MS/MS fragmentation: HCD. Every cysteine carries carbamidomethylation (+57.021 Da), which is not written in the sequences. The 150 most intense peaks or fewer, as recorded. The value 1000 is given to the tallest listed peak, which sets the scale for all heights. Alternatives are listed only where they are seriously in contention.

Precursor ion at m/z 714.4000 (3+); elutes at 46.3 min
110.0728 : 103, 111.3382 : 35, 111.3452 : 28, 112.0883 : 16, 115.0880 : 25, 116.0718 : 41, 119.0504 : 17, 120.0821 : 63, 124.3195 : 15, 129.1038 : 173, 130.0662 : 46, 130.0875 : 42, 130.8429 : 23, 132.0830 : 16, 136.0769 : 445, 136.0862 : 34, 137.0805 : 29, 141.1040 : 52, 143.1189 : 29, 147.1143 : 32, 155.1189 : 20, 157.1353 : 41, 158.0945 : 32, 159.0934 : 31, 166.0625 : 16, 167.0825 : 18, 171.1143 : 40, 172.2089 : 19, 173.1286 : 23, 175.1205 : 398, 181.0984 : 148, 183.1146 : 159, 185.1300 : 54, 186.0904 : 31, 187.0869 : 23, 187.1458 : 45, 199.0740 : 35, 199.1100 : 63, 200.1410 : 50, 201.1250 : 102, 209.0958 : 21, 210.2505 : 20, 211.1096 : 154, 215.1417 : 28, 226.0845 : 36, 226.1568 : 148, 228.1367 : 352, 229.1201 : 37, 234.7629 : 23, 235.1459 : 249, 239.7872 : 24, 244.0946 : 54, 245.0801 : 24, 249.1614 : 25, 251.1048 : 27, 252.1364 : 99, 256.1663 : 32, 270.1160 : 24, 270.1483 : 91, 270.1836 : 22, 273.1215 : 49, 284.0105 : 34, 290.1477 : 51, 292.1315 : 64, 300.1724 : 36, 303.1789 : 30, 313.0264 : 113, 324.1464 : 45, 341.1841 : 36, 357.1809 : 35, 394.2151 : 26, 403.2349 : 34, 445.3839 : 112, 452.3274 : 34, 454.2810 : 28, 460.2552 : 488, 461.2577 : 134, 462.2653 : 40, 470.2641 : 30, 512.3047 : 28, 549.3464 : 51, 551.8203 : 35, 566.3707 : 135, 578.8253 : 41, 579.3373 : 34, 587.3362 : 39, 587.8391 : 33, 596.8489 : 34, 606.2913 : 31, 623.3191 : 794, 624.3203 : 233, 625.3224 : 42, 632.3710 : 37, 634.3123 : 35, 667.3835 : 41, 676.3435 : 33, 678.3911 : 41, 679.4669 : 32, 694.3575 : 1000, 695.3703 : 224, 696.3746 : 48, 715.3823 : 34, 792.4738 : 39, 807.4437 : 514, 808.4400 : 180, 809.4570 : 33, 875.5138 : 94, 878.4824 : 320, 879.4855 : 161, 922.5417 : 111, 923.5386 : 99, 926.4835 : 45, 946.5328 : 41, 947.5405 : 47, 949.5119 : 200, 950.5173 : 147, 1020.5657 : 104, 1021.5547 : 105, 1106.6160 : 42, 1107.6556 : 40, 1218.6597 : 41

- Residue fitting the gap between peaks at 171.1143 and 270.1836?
  The gap is 99.0693, which matches valine (V), residue mass 99.0684.

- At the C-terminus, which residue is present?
  Arginine, written R.

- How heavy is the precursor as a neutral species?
  Using (m/z − 1.00728) × 3, the mass is 2140.178 Da.

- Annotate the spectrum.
  694.36 y(6); 623.32 y(5); 807.44 y(7); 460.26 y(4); 136.08 immonium Y; 175.12 y(1); 228.14 int(IN); 878.48 y(8); 624.32 y(5) isotope; 949.51 y(9); 808.44 y(7) isotope; 879.49 y(8) isotope; 950.52 y(9) isotope; 461.26 y(4) isotope; 1020.57 y(10); 201.13 int(LD-CO); 292.13 int(AYG); 185.13 int(AI); 244.09 int(NE); 290.15 y(2); 200.14 int(IN-CO); 273.12 y(2)-NH3; 625.32 y(5) 2nd isotope; 157.14 int(AI-CO); 462.27 y(4) 2nd isotope; 171.11 b(1); 229.12 int(LD); 632.37 b(12)++; 226.08 int(NE-H2O); 357.18 int(INE); 403.23 y(3); 596.85 b(11)++; 676.34 y(6)-H2O; 158.09 y(1)-NH3; 256.17 int(AAI); 606.29 y(5)-NH3; 470.26 int(IINE); 137.08 immonium Y isotope; 143.12 a(1); 270.18 b(2); 112.09 immonium R-NH3

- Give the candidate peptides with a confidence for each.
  {"(ac)-KVLPIINEATAAAIAYGLDR": "90%"}

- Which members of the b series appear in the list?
  b1, b2, b11 and b12.

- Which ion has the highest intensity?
  Ion y(6) is the peak at m/z 694.3575: the last 6 residues (AYGLDR), charge 1+.